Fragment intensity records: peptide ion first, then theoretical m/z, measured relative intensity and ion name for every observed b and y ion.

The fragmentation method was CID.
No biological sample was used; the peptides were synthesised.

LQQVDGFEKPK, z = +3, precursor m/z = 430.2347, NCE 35
{147.113, 22} = y1
{242.150, 326} = b2
{244.166, 43} = y2
{324.689, 54} = y5^2+
{353.200, 358} = y6^2+
{370.208, 54} = b3
{372.261, 76} = y3
{410.714, 87} = y7^2+
{460.248, 206} = y8^2+
{469.277, 22} = b4
{501.303, 119} = y4
{523.269, 11} = b9^2+
{524.277, 999} = y9^2+
{571.796, 54} = b10^2+
{584.304, 76} = b5
{588.306, 304} = y10^2+
{641.325, 54} = b6
{648.372, 22} = y5
{705.393, 54} = y6
{820.420, 33} = y7

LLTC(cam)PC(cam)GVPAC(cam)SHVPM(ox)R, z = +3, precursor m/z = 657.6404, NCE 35
{227.175, 40} = b2
{328.223, 30} = b3
{419.207, 60} = y3
{451.702, 20} = y7^2+
{487.221, 10} = y8^2+
{488.254, 80} = b4
{535.747, 170} = y9^2+
{585.307, 10} = b5
{613.792, 100} = y11^2+
{693.807, 30} = y12^2+
{742.366, 999} = y6
{745.337, 20} = b6
{776.857, 20} = b14^2+
{822.349, 150} = y14^2+
{872.873, 380} = y15^2+
{898.901, 20} = b16^2+
{901.427, 40} = b8
{902.397, 30} = y7
{929.415, 20} = y16^2+
{1069.517, 10} = b10
{1070.487, 40} = y9

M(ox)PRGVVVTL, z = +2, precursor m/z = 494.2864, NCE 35
{233.150, 390} = y2
{328.681, 10} = b6^2+
{332.218, 70} = y3
{378.215, 120} = b7^2+
{428.739, 999} = b8^2+
{431.286, 20} = y4
{557.286, 40} = b5
{656.355, 180} = b6
{755.423, 679} = b7
{840.530, 30} = y8
{856.471, 100} = b8

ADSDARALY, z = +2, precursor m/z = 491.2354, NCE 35
{182.081, 490} = y1
{187.071, 100} = b2
{274.103, 40} = b3
{295.165, 70} = y2
{344.156, 20} = b7^2+
{366.202, 30} = y3
{389.130, 120} = b4
{398.203, 120} = y7^2+
{400.698, 440} = b8^2+
{455.717, 30} = y8^2+
{460.167, 50} = b5
{522.303, 80} = y4
{593.341, 140} = y5
{616.269, 80} = b6
{687.306, 90} = b7
{708.367, 80} = y6
{795.400, 280} = y7
{800.390, 999} = b8

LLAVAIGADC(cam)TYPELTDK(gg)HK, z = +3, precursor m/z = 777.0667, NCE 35
{227.175, 30} = b2
{284.172, 20} = y2
{298.213, 80} = b3
{371.696, 10} = y5^2+
{397.281, 60} = b4
{428.238, 10} = y6^2+
{468.318, 160} = b5
{526.310, 30} = y3
{541.285, 50} = y8^2+
{581.402, 190} = b6
{622.817, 30} = y9^2+
{638.424, 80} = b7
{641.337, 20} = y4
{673.341, 30} = y10^2+
{709.461, 60} = b8
{742.384, 50} = y5
{753.356, 70} = y11^2+
{810.870, 130} = y12^2+
{824.488, 30} = b9
{846.388, 210} = y13^2+
{855.468, 10} = y6
{874.899, 999} = y14^2+
{931.441, 839} = y15^2+
{966.960, 529} = y16^2+
{984.518, 20} = b10
{1016.494, 170} = y17^2+
{1052.012, 310} = y18^2+
{1081.564, 30} = y8
{1092.044, 20} = b19^2+
{1108.554, 20} = y19^2+
{1248.629, 10} = b12

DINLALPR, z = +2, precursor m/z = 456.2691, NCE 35
{175.119, 130} = y1
{228.650, 130} = y4^2+
{229.118, 380} = b2
{272.172, 789} = y2
{342.214, 230} = y6^2+
{343.161, 979} = b3
{385.256, 859} = y3
{398.756, 30} = y7^2+
{527.282, 599} = b5
{569.377, 280} = y5
{640.366, 420} = b6
{683.420, 999} = y6
{737.419, 10} = b7